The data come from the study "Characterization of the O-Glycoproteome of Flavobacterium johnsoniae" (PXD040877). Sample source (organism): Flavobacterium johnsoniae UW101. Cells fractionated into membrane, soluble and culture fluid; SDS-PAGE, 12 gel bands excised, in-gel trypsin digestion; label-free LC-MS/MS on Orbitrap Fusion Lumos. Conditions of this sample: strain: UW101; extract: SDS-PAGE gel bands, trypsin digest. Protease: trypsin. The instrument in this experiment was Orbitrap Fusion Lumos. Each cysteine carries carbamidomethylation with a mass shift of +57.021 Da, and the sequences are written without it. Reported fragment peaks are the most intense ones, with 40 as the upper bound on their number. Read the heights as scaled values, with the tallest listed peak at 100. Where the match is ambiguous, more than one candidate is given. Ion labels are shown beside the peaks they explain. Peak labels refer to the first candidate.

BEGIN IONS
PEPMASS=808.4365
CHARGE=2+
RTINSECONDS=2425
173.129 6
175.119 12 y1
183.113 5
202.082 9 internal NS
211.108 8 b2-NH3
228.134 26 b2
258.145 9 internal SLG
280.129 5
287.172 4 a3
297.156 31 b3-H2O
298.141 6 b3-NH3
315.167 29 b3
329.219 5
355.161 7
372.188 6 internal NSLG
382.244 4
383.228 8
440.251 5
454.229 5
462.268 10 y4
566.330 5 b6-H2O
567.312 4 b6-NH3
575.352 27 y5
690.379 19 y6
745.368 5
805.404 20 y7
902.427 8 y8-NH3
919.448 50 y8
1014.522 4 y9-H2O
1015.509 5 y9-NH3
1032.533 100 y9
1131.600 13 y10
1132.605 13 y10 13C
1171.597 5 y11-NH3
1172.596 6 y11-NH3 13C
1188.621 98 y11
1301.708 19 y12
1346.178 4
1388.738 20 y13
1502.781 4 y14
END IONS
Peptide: LNSLGVLNDDISSLR (confidence 0.99)
Mass error: +0.5 ppm; Bonds covered: 12 of 14; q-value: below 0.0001; Organism: Flavobacterium johnsoniae; Measured neutral mass: 1614.858 Da